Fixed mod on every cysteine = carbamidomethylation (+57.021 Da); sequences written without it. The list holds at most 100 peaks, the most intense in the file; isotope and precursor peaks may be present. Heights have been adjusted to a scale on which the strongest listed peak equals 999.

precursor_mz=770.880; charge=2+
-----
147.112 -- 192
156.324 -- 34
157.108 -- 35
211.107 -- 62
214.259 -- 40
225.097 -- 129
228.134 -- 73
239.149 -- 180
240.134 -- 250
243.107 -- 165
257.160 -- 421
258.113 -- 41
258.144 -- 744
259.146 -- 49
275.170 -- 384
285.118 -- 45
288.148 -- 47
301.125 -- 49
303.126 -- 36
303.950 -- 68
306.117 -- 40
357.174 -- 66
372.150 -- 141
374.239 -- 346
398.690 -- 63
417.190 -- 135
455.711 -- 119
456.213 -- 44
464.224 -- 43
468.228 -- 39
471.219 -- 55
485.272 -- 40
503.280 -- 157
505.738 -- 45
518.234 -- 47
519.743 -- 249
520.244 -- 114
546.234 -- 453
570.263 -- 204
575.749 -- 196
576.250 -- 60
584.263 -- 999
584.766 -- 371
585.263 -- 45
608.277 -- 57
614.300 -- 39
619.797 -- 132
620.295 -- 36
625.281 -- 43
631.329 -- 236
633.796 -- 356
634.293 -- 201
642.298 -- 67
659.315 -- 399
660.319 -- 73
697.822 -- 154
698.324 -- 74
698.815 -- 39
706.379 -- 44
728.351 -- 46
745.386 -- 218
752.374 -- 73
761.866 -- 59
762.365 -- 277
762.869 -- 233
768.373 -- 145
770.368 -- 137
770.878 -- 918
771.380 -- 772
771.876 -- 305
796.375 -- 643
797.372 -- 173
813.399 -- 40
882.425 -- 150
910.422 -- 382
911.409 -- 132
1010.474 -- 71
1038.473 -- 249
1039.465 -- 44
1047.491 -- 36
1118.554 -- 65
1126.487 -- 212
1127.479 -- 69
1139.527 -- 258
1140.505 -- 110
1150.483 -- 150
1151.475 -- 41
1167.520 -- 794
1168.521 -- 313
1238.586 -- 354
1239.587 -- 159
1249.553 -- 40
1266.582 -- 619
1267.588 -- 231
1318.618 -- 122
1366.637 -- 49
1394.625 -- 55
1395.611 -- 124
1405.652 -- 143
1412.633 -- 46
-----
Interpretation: RMEELHNQEVQK
Certainty: almost certain, 99%
Competing matches: -
Chemical formula: C63H105N21O22S | Calculated monoisotopic mass: 1539.7464 Da | Bonds covered: 10 of 11 | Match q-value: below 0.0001 | Organism: Homo sapiens | Precursor neutral mass: 1539.745 Da
Peak identities: 147.112 = y1+, 275.170 = y2+, 374.239 = y3+, 503.280 = y4+, 631.329 = y5+, 745.386 = y6+, 882.425 = y7+, 288.148 = b2+, 417.190 = b3+, 546.234 = b4+, 659.315 = b5+, 796.375 = b6+, 398.690 = b6++, 910.422 = b7+, 455.711 = b7++, 1038.473 = b8+, 519.743 = b8++, 1167.520 = b9+, 584.263 = b9++, 1266.582 = b10+, 633.796 = b10++, 1394.625 = b11+, 697.822 = b11++, 257.160 = y2-H2O+, 258.144 = y2-NH3+, 485.272 = y4-H2O+, 728.351 = y6-NH3+, 1366.637 = y11-H2O+, 642.298 = b5-NH3+, 1150.483 = b9-NH3+, 575.749 = b9-NH3++, 1249.553 = b10-NH3+, 625.281 = b10-NH3++, 518.234 = a4+, 1010.474 = a8+, 1139.527 = a9+, 1238.586 = a10+, 761.866 = parent-H2O++, 762.365 = parent-NH3++, 770.878 = parent++, 228.134 = int VQ, 243.107 = int NQ, 357.174 = int QEV, 372.150 = int NQE, 471.219 = int NQEV, 259.146 = y2-NH3+ M+1, 456.213 = b7++ M+1, 520.244 = b8++ M+1, 576.250 = b9-NH3++ M+1, 584.766 = b9++ M+1, 585.263 = b9++ M+2, 634.293 = b10++ M+1, 660.319 = b5+ M+1, 698.324 = b11++ M+1, 762.869 = parent-NH3++ M+1, 771.380 = parent++ M+1, 771.876 = parent++ M+2, 797.372 = b6+ M+1, 1168.521 = b9+ M+1, 1239.587 = a10+ M+1, 1267.588 = b10+ M+1

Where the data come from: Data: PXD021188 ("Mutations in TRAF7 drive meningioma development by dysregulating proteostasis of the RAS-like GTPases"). Source species: Homo sapiens. Experimental condition: material: primary meningeal cells; extract: tryptic digest, total proteome. Proteins were cut into peptides with trypsin. Recorded on Q Exactive HF.